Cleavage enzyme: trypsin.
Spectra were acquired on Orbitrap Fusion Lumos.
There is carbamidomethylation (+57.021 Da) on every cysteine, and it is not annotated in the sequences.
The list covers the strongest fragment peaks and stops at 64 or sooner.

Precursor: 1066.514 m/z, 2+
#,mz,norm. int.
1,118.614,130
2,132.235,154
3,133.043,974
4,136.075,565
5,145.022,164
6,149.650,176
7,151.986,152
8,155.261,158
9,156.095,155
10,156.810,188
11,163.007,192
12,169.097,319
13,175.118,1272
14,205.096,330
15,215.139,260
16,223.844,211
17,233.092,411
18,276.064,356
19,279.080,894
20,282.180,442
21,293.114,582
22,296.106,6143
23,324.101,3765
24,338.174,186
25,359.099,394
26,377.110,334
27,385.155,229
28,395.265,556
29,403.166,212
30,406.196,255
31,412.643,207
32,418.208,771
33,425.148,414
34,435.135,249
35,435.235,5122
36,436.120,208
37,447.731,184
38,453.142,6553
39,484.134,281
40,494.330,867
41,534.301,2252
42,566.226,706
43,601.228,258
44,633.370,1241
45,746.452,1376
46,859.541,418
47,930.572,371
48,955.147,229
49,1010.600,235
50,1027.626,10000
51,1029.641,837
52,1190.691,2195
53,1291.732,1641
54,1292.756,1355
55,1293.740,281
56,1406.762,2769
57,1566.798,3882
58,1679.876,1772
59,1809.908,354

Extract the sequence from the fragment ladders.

For precursor m/z 1066.514 and charge 2+: neutral mass 2131.013 Da.

We read the y series from the C-terminus, starting from water plus a proton (19.018):
y1 175.118: +156.100 = R
y3 435.235: +260.117 = perhaps L/I + M(+15.99), or P + Y (order unknown)
y4 534.301: +99.066 = V
y5 633.370: +99.069 = V
y6 746.452: +113.082 = L/I
y7 859.541: +113.089 = L/I
y8 930.572: +71.031 = A
y9 1027.626: +97.054 = P
y10 1190.691: +163.065 = Y
y11 1291.732: +101.041 = T
y12 1406.762: +115.030 = D
y13 1566.798: +160.036 = C(+57.02)
y14 1679.876: +113.078 = L/I
From the last y ion to the whole peptide (MH+): 452.14 = residues left unassigned

b ions read from the N-terminal end; the starting point is a proton (1.007):
b2 324.101: +323.094 = perhaps C(+57.02) + Y (order unknown)
b3 453.142: +129.041 = E
b4 566.226: +113.084 = L/I

These steps get as far as <323.094>ELCDTYPALLVV<260.117>R, leaving the gaps open. Any L could be I.

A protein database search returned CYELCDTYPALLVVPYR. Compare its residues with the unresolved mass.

323.094 Da is C(+57.02)Y, whose residues add up to 323.094.
260.117 Da is PY, whose residues add up to 260.116.
Peptide mass: 2131.012 Da (calculated).

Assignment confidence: firm, 99%
Ion assignments: 133.043 (a1), 136.075 (Imm-Y), 169.097 (int PA), 175.118 (y1), 276.064 (int CD), 282.180 (int PAL), 293.114 (int YE), 296.106 (a2), 324.101 (b2), 359.099 (int CDT-H2O), 377.110 (int CDT), 385.155 (int ELC-H2O), 395.265 (int PALL), 403.166 (int ELC), 406.196 (int YEL), 418.208 (y3-NH3), 425.148 (a3), 435.135 (b3-H2O), 435.235 (y3), 453.142 (b3), 494.330 (int PALLV), 534.301 (y4), 566.226 (b4), 633.370 (y5), 746.452 (y6), 859.541 (y7), 930.572 (y8), 1010.600 (y9-NH3), 1027.626 (y9), 1190.691 (y10), 1291.732 (y11), 1406.762 (y12), 1566.798 (y13), 1679.876 (y14)